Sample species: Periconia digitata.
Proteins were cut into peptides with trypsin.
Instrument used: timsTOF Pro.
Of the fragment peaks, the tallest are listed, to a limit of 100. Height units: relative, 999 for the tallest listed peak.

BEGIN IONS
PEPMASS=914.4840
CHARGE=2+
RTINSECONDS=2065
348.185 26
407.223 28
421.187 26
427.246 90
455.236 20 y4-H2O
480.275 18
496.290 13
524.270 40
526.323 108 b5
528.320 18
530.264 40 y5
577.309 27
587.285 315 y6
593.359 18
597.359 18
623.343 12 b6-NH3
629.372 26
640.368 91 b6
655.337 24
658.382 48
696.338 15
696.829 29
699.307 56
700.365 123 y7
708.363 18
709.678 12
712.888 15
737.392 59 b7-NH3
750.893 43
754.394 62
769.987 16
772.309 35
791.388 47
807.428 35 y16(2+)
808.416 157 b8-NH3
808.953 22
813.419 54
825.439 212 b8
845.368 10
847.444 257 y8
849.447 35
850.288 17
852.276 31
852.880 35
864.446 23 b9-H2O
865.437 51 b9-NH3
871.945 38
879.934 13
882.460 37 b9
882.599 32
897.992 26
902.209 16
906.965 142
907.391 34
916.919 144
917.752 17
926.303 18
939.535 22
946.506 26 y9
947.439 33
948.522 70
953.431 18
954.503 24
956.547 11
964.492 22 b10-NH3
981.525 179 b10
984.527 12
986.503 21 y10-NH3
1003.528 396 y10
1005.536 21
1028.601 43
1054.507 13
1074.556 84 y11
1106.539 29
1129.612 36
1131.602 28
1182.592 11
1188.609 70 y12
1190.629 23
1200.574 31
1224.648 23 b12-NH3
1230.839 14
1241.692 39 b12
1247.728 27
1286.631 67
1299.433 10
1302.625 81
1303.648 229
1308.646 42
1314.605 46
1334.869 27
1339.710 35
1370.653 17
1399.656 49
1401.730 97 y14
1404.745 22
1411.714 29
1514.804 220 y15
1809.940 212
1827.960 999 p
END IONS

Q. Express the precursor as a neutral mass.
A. Take the m/z, subtract 1.00728, multiply what remains by 2, and you get 1826.953 Da.

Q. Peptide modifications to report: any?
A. None to report.

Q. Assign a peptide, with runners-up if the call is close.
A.
1. VDVLVNNAGVFLGGPNSR [high, 99%]